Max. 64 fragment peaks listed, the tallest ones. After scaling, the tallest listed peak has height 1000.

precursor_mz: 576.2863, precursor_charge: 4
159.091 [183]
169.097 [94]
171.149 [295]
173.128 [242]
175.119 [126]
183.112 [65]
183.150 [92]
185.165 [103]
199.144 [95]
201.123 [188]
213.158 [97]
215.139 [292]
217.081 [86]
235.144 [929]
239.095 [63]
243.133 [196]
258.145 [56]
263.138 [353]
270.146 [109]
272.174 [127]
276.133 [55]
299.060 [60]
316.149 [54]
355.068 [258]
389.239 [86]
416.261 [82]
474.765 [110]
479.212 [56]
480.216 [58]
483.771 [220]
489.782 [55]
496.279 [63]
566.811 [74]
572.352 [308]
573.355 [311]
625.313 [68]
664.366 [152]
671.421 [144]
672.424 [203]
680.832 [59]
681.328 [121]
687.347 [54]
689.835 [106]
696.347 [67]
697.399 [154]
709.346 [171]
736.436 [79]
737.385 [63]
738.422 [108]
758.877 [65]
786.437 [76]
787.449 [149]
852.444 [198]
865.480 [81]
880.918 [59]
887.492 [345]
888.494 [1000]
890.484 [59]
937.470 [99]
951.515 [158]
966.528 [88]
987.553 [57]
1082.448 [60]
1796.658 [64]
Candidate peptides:
#1 IEWLESHQDADIEDFKAKK (90%)
Theoretical neutral mass: 2301.1277 Da
Mass error: -5.0 ppm
Bonds covered: 6 of 18
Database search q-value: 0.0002
Protein match: Endoplasmic reticulum chaperone BiP (HSPA5, P11021)
Location: 602-620
Taxon: Homo sapiens
Order not shown by the fragments: I1-E2, E5-D11, D14-K19
Ion assignments:
159.091 [183] immonium W
169.097 [94] ?
171.149 [295] ?
173.128 [242] ?
175.119 [126] ?
183.112 [65] ?
183.150 [92] ?
185.165 [103] ?
199.144 [95] ?
201.123 [188] ?
213.158 [97] ?
215.139 [292] a2
217.081 [86] ?
235.144 [929] ?
239.095 [63] ?
243.133 [196] b2
258.145 [56] ?
263.138 [353] ?
270.146 [109] ?
272.174 [127] ?
276.133 [55] ?
299.060 [60] ?
316.149 [54] ?
355.068 [258] ?
389.239 [86] ?
416.261 [82] ?
474.765 [110] ?
479.212 [56] ?
480.216 [58] ?
483.771 [220] ?
489.782 [55] y8²⁺
496.279 [63] ?
566.811 [74] ?
572.352 [308] ?
573.355 [311] ?
625.313 [68] y16³⁺
664.366 [152] ?
671.421 [144] ?
672.424 [203] ?
680.832 [59] ?
681.328 [121] ?
687.347 [54] y17³⁺
689.835 [106] ?
696.347 [67] ?
697.399 [154] ?
709.346 [171] ?
736.436 [79] y6
737.385 [63] ?
738.422 [108] ?
758.877 [65] ?
786.437 [76] ?
787.449 [149] ?
852.444 [198] ?
865.480 [81] y7
880.918 [59] y15²⁺
887.492 [345] ?
888.494 [1000] ?
890.484 [59] ?
937.470 [99] y16²⁺
951.515 [158] ?
966.528 [88] ?
987.553 [57] ?
1082.448 [60] ?
1796.658 [64] ?

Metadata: The biological source of the sample is Homo sapiens. Conditions of this sample: strain: HEK293; material: cell lysate; extract: GFP-Trap affinity pull-down. The proteins underwent trypsin digestion. Fragmentation: HCD; instrument: Q Exactive HF-X.